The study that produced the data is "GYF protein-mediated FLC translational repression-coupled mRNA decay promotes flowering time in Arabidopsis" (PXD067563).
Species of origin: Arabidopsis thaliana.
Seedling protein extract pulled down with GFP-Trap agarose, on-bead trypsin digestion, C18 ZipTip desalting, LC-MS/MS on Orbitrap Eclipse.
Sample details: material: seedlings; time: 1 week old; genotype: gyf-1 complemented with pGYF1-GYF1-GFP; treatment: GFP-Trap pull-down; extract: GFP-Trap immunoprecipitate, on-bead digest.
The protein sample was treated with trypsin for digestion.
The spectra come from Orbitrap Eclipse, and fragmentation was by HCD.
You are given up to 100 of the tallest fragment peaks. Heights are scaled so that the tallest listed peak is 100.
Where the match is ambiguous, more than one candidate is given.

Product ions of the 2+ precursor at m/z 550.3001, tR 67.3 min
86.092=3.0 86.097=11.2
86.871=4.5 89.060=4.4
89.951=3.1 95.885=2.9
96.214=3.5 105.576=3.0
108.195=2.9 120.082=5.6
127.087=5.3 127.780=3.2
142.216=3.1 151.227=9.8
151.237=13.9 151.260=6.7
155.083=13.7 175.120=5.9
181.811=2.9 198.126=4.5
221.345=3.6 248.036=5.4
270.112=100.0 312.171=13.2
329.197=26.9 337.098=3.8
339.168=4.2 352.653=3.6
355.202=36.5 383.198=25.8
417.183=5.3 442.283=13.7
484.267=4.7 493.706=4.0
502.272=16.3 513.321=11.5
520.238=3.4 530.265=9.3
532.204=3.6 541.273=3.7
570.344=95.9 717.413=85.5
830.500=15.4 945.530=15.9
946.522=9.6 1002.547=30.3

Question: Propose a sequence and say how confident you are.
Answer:
1. PGDLFGALPGR (near certain, 99%)

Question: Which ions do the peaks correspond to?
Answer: 270.112 -> b3+, 570.344 -> y6+, 717.413 -> y7+, 355.202 -> a4+, 1002.547 -> y10+, 329.197 -> y3+, 383.198 -> b4+, 502.272 -> a5+, 945.530 -> y9+, 830.500 -> y8+, 155.083 -> b2+, 442.283 -> y4+, 312.171 -> y3-NH3+, 513.321 -> y5+, 86.097 -> immonium L/I, 530.265 -> b5+, 175.120 -> y1+, 120.082 -> immonium F, 127.087 -> a2+

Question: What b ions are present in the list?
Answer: b2, b3, b4 and b5.

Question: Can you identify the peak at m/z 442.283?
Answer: m/z 442.283 is y4+: the last 4 residues (LPGR), charge 1+.

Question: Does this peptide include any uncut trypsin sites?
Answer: None were missed.

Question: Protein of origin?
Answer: Peroxiredoxin Q, chloroplastic (PRXQ, Q9LU86), residues 171 to 181; the same sequence is also encoded elsewhere (other genes: 2).